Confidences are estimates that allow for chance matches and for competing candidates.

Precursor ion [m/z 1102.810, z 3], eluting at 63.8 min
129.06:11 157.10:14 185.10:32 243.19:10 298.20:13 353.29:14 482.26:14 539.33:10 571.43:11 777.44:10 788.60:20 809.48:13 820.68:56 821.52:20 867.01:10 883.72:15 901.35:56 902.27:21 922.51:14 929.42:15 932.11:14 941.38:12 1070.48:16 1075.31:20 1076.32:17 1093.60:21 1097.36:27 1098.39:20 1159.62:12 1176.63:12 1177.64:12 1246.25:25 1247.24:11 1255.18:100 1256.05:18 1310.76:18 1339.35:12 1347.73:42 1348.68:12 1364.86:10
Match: IALESVGQPEEQMESGNCSGGDDDWTHLSSK (low, 60%)
Labelled peaks: 571.43 (y5), 883.72 (y17++), 1255.18 (y23++), 1347.73 (y25++), 932.11 (y26+++), 185.10 (b2), 298.20 (b3), 129.06 (y1-H2O), 1070.48 (y9-H2O), 157.10 (a2)

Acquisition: The sample was obtained from Mus musculus. Recorded for this sample: strain: TX1072 female embryonic stem cell line or derived clone; material: embryonic stem cell nuclear extract; extract: anti-FLAG immunoprecipitation, on-bead digest. The digestion used trypsin. Run on Orbitrap Fusion, fragmented with HCD. Fragment m/z values are accurate only to about 0.5.